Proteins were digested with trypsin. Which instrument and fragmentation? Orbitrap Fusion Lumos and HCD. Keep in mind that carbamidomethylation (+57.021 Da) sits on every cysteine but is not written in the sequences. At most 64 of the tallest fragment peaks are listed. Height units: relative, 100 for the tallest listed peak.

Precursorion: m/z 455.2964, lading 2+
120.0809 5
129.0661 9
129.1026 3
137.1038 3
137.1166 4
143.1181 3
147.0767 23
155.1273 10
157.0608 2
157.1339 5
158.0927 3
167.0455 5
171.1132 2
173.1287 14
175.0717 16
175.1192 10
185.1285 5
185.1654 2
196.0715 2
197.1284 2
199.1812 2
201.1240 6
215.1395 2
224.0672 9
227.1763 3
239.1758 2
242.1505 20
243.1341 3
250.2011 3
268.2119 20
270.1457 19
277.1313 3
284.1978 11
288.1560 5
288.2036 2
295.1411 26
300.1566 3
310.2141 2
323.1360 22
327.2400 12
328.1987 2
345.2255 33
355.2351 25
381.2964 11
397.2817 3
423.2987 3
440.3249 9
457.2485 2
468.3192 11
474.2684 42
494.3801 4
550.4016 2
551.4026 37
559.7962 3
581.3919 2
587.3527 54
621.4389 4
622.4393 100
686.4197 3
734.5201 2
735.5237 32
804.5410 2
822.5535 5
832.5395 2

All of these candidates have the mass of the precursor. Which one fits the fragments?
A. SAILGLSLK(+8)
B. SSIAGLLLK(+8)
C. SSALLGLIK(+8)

The answer is B, SSIAGLLLK(+8).

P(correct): 99%
Labelled peaks:
155.1273: y1
268.2119: y2
381.2964: y3
494.3801: y4
551.4026: y5
622.4393: y6
735.5237: y7
822.5535: y8
175.0717: b2
288.1560: b3
137.1166: y1-H2O
250.2011: y2-H2O
804.5410: y8-H2O
157.0608: b2-H2O
270.1457: b3-H2O
147.0767: a2
129.0661: int(AG)
143.1181: int(GL-CO)
157.1339: int(IA-CO)
171.1132: int(GL)
173.1287: int(SI-CO)
185.1285: int(IA)
199.1812: int(LL-CO)
201.1240: int(SI)
227.1763: int(LL)
242.1505: int(IAG)
284.1978: int(GLL)
355.2351: int(IAGL)
397.2817: int(GLLL)